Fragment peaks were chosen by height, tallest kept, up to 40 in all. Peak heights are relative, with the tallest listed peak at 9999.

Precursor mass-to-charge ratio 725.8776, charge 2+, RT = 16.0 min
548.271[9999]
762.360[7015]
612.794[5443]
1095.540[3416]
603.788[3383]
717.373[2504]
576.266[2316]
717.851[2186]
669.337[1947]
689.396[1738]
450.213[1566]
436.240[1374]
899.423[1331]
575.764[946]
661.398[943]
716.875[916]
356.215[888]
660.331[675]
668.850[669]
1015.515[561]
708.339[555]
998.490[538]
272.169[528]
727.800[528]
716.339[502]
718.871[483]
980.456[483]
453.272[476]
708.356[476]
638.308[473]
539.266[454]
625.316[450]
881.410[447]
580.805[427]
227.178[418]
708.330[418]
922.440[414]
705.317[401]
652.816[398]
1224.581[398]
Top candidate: ILEPVHPNDTSTK
Estimated confidence: confident
Calculated mass: 1449.7464 Da
Error: -3.9 ppm
Intensity explained: 79%
Cleavages seen: 7 of 12
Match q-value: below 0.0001
Observed mass: 1449.741 Da
Residues whose order the peaks leave open: P7-D9, T10-K13
Annotated peaks: y(10)++ at 548.271; y(7)+ at 762.360; y(11)++ at 612.794; y(10)+ at 1095.540; y(11)-H2O++ at 603.788; precursor-NH3++ at 717.373; y(12)++ at 669.337; b(6)+ at 689.396; y(8)++ at 450.213; y(4)+ at 436.240; y(8)+ at 899.423; a(6)+ at 661.398; precursor-H2O++ at 716.875; b(3)+ at 356.215; y(12)-H2O++ at 660.331; b(9)+ at 1015.515; y(9)+ at 998.490; b(4)+ at 453.272; y(10)-H2O++ at 539.266; y(8)-H2O+ at 881.410; b(2)+ at 227.178; y(11)+ at 1224.581

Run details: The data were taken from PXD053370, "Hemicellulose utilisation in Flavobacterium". The sample material stems from Flavobacterium sp. F52. Whole-cell proteomics of Flavobacterium strains grown on xyloglucan versus glucose as sole carbon source to identify the machinery for xyloglucan utilisation. Triplicate cultures were compared by label-free quantification, revealing an induced polysaccharide utilisation locus (XyGUL). Proteins were cut into peptides with trypsin. The measurements were made on Orbitrap Fusion.